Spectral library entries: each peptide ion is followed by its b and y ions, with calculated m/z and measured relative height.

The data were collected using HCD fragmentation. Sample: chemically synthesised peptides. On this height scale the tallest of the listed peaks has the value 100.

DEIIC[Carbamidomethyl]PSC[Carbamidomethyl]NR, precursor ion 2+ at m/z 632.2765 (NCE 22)
{245.077, 35}(b2+) {289.162, 1}(y2+) {358.161, 71}(b3+) {397.158, 12}(y6++) {449.193, 2}(y3+)
{453.700, 14}(y7++) {471.245, 35}(b4+) {510.242, 19}(y8++) {536.225, 2}(y4+) {631.276, 19}(b5+)
{633.277, 87}(y5+) {793.308, 100}(y6+) {906.392, 44}(y7+) {1019.476, 6}(y8+)

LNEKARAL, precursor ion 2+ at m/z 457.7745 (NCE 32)
{132.102, 13}(y1+) {279.690, 5}(y5++) {344.211, 10}(y6++) {359.240, 6}(y3+) {392.227, 9}(b7++)
{401.233, 100}(y7++) {430.277, 30}(y4+) {556.309, 3}(b5+) {558.372, 43}(y5+) {687.415, 63}(y6+)

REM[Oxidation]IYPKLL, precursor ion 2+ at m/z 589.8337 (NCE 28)
{245.186, 19}(y2+) {355.171, 10}(b5++) {373.281, 2}(y3+) {403.697, 3}(b6++) {433.186, 2}(b3+)
{467.744, 10}(b7++) {470.334, 16}(y4+) {524.286, 81}(b8++) {546.270, 16}(b4+) {633.397, 2}(y5+)
{709.334, 100}(b5+) {806.387, 2}(b6+) {934.482, 38}(b7+)

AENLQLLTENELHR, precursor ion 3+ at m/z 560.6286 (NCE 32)
{156.593, 1}(y2++) {175.119, 34}(y1+) {201.087, 100}(b2+) {213.135, 2}(y3++) {312.178, 33}(y2+)
{315.130, 56}(b3+) {334.677, 5}(y5++) {399.199, 7}(y6++) {425.262, 29}(y3+) {428.214, 15}(b4+)
{449.723, 35}(y7++) {506.265, 31}(y8++) {554.305, 23}(y4+) {556.273, 5}(b5+) {562.807, 32}(y9++)
{626.836, 19}(y10++) {668.347, 44}(y5+) {669.357, 17}(b6+) {683.378, 15}(y11++) {740.399, 17}(y12++)
{797.390, 38}(y6+) {804.921, 3}(y13++) {898.438, 96}(y7+) {1011.522, 61}(y8+) {1012.531, 28}(b9+)
{1124.606, 39}(y9+) {1252.664, 12}(y10+)

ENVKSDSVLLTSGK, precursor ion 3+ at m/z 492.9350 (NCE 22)
{204.134, 2}(y2+) {244.093, 2}(b2+) {253.153, 10}(y5++) {291.166, 11}(y3+) {309.695, 30}(y6++)
{359.229, 2}(y7++) {380.677, 2}(b7++) {392.214, 72}(y4+) {430.211, 6}(b8++) {486.753, 10}(b9++)
{505.298, 100}(y5+) {567.822, 6}(y11++) {617.356, 8}(y12++) {618.382, 97}(y6+) {674.378, 8}(y13++)
{717.451, 2}(y7+) {760.347, 26}(b7+) {859.416, 40}(b8+) {972.500, 13}(b9+)

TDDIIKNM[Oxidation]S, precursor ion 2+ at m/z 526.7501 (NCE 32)
{217.082, 49}(b2+) {253.085, 5}(y2+) {332.109, 100}(b3+) {367.128, 22}(y3+) {445.193, 12}(b4+)
{495.223, 51}(y4+) {558.277, 3}(b5+) {608.307, 70}(y5+) {686.372, 2}(b6+) {721.391, 19}(y6+)
{800.415, 6}(b7+) {836.418, 30}(y7+) {951.445, 7}(y8+)

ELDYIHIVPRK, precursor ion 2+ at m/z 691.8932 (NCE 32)
{147.113, 5}(y1+) {243.134, 7}(b2+) {303.214, 2}(y2+) {358.161, 36}(b3+) {375.243, 39}(y6++)
{400.267, 38}(y3+) {431.785, 10}(y7++) {499.335, 50}(y4+) {513.316, 18}(y8++) {521.224, 22}(b4+)
{570.830, 15}(y9++) {612.419, 49}(y5+) {618.840, 17}(b10++) {627.372, 7}(y10++) {634.308, 7}(b5+)
{749.478, 100}(y6+) {771.367, 18}(b6+) {862.562, 23}(y7+) {884.451, 10}(b7+) {983.520, 6}(b8+)
{1025.625, 7}(y8+) {1140.652, 12}(y9+)

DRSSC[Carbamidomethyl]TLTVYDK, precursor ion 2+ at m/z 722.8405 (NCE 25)
{147.113, 36}(y1+) {262.140, 42}(y2+) {272.135, 4}(b2+) {359.167, 3}(b3+) {410.685, 2}(b7++)
{425.203, 62}(y3+) {446.199, 2}(b4+) {461.208, 12}(b8++) {510.743, 3}(b9++) {524.271, 16}(y4+)
{606.230, 2}(b5+) {625.319, 15}(y5+) {665.327, 100}(y11++) {707.278, 8}(b6+) {738.403, 5}(y6+)
{820.362, 23}(b7+) {839.451, 2}(y7+) {921.409, 26}(b8+) {1020.478, 63}(b9+) {1086.514, 3}(y9+)
{1173.546, 7}(y10+) {1183.541, 36}(b10+) {1298.568, 43}(b11+)